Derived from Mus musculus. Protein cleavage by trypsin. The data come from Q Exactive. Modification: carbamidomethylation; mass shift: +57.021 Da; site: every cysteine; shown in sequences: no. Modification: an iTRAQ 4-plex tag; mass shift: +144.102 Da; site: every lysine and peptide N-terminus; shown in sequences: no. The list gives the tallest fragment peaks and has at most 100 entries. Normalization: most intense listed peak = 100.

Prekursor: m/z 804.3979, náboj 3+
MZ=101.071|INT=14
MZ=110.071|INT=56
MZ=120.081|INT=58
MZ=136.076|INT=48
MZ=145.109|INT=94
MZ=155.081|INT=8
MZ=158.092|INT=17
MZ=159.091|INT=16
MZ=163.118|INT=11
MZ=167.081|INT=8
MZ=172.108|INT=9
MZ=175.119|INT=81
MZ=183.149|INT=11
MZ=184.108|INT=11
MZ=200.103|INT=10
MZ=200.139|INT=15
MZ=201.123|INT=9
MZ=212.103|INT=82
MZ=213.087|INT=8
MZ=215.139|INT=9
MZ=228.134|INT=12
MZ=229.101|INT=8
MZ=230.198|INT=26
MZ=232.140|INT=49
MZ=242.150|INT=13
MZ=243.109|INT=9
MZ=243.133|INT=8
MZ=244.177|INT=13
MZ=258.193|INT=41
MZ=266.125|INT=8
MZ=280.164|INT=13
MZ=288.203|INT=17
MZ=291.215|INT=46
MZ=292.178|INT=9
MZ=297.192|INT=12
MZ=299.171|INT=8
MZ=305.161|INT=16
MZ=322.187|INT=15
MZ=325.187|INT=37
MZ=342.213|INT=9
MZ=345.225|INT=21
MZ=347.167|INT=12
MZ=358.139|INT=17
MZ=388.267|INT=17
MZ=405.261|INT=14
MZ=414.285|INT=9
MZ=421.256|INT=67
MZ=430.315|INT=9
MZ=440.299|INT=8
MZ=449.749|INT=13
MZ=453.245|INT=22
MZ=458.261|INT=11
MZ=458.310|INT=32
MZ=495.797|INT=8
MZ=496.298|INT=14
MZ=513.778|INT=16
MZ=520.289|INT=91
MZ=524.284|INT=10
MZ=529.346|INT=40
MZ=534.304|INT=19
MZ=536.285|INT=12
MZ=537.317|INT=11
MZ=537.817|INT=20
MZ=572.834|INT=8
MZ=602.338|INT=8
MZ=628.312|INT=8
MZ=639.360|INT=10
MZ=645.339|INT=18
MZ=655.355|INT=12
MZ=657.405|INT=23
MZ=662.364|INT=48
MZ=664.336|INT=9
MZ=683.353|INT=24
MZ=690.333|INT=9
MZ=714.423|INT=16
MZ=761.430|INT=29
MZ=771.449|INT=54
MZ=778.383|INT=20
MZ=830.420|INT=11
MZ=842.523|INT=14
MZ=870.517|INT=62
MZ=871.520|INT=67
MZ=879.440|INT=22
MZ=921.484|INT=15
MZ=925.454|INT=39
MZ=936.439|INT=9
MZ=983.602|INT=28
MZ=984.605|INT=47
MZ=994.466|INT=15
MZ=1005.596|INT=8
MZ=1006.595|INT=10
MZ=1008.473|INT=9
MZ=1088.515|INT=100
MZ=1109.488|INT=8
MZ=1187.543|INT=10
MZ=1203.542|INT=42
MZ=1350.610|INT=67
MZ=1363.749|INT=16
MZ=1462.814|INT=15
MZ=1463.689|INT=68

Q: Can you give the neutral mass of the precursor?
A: By the relation M = (m/z − 1.00728) × 3, M is 2410.172 Da.

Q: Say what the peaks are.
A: y1+ at 175.119, y2+ at 288.203, y5+ at 645.339, y7+ at 879.440, y8+ at 994.466, y9+ at 1109.488, b1+ at 292.178, b2+ at 405.261, b3+ at 534.304, b4+ at 662.364, b5+ at 761.430, b6++ at 449.749, b7++ at 513.778, y1-NH3+ at 158.092, y5-NH3+ at 628.312, Imm-Q at 101.071, Imm-H at 110.071, Imm-F at 120.081, Imm-Y at 136.076, cleaved tag at 145.109

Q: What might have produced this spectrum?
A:
1. FLEQVHQLYDDSFPMEIR - 99%

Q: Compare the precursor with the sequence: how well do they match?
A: Referenced to the computed m/z of 804.3989, the error is -1.3 ppm.

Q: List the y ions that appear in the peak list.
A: y1, y2, y5, y7, y8 and y9.